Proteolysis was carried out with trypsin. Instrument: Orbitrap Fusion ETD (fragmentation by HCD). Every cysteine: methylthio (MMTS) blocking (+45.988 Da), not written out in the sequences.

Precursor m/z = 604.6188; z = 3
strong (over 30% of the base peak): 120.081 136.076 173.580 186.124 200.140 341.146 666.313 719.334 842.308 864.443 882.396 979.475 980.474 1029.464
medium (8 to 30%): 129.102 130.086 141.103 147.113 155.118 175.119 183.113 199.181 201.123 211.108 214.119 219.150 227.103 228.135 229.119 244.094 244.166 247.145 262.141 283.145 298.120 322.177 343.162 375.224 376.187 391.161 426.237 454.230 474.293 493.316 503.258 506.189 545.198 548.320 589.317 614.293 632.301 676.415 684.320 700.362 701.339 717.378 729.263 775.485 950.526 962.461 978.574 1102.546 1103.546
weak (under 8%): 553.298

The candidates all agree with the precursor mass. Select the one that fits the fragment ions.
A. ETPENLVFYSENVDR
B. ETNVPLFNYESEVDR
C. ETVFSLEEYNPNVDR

The peptide is ETPENLVFYSENVDR (A).

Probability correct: 99%
Identified fragments:
| m/z | ion |
|---|---|
| 120.081 | immonium F |
| 136.076 | immonium Y |
| 175.119 | y1 |
| 341.146 | PEN internal |
| 454.230 | PENL internal |
| 503.258 | y4 |
| 553.298 | PENLV internal |
| 614.293 | y5-H2O |
| 632.301 | y5 |
| 666.313 | b6-H2O |
| 684.320 | b6 |
| 719.334 | y6 |
| 882.396 | y7 |
| 1029.464 | y8 |
Further peaks fit a co-eluting peptide: NLDFQDVLDK/2 at m/z 603.80, with y1 147.113, b2 228.135, y2 262.141, b3 343.162, y3 375.224, y4 474.293, y5 589.317, y6 717.378, y7 864.443, y8 979.475